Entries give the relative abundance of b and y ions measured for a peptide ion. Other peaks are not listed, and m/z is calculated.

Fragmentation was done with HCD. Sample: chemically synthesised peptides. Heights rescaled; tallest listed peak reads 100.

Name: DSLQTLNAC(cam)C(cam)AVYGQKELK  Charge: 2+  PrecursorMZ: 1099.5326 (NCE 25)
260.197 30 y2
316.150 19 b3
389.239 35 y3
444.209 30 b4
517.334 31 y4
545.257 46 b5
658.341 31 b6
702.414 67 y6
770.866 21 y13^2
843.421 36 b8
865.478 97 y7
877.932 98 y15^2
941.961 55 y16^2
998.503 39 y17^2
1003.451 21 b9
1026.480 22 b18^2
1035.583 37 y9
1042.019 100 y18^2
1195.614 26 y10
1333.588 24 b12
1355.645 34 y11
1426.682 30 y12
1540.725 34 y13

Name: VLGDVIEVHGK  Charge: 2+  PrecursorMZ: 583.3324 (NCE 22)
147.113 2 y1
204.134 10 y2
213.160 61 b2
270.181 6 b3
341.193 10 y3
385.208 18 b4
391.232 1 y7^2
440.262 7 y4
448.745 3 y8^2
477.256 45 y9^2
484.277 16 b5
510.280 1 b10^2
533.798 43 y10^2
569.304 18 y5
597.361 6 b6
682.388 36 y6
726.403 4 b7
781.457 14 y7
825.472 3 b8
896.484 8 y8
953.505 100 y9
962.531 7 b9
1019.552 1 b10
1066.589 6 y10

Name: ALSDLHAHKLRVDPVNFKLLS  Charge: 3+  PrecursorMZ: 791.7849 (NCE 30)
106.050 2 y1
110.071 6 imm. H
185.128 18 b2
219.134 14 y2
272.160 4 b3
332.218 2 y3
387.187 15 b4
460.313 6 y4
500.271 6 b5
607.381 2 y5
621.857 5 b11^2
637.330 20 b6
700.917 3 y12^2
708.367 17 b7
721.424 3 y6
728.905 100 b13^2
777.431 6 b14^2
820.493 11 y7
826.965 20 b15^2
833.494 4 y14^2
845.426 6 b8
869.012 5 y15^2
883.987 62 b16^2
917.545 15 y8
937.542 6 y16^2
957.521 84 b17^2
973.521 6 b9
994.084 5 y17^2
1021.568 45 b18^2
1078.110 11 b19^2
1095.113 6 y19^2
1456.802 8 b13

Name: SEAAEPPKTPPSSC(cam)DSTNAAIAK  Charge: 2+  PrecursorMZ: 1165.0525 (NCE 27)
218.150 5 y2
288.119 6 b3
331.234 5 y3
359.156 5 b4
402.271 6 y4
488.199 5 b5
775.431 6 y8
911.447 38 b9
921.457 100 y18^2
964.421 11 b19^2
999.939 10 b20^2
1056.481 8 b21^2
1057.015 12 y21^2
1418.658 34 y14
1519.706 7 y15
1841.906 8 y18

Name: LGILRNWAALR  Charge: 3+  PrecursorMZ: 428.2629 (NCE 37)
171.113 13 b2
175.119 44 y1
284.197 3 b3
288.203 5 y2
359.240 17 y3
430.277 22 y4
443.754 7 y7^2
500.296 29 y8^2
556.838 20 y9^2
585.349 100 y10^2
616.357 12 y5
667.425 3 b6
730.399 25 y6
853.504 1 b7
995.578 6 b9

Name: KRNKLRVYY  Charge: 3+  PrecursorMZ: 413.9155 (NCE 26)
182.081 59 y1
264.174 6 b4^2
345.145 6 y2
398.767 13 b6^2
448.301 9 b7^2
529.833 100 b8^2
556.322 12 y8^2
600.314 18 y4
713.398 14 y5

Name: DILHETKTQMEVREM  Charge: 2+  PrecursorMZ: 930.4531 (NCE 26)
229.118 10 b2
435.202 12 y3
479.261 32 b4
534.270 31 y4
608.304 45 b5
663.313 8 y5
691.326 4 y11^2
709.352 17 b6
759.856 100 y12^2
791.406 20 b13^2
794.354 11 y6
816.398 63 y13^2
837.446 19 b7
855.928 32 b14^2
872.940 56 y14^2
922.412 41 y7
938.494 5 b8
1023.460 40 y8
1151.555 20 y9
1197.593 5 b10
1252.602 34 y10
1326.636 7 b11
1381.645 19 y11
1518.704 5 y12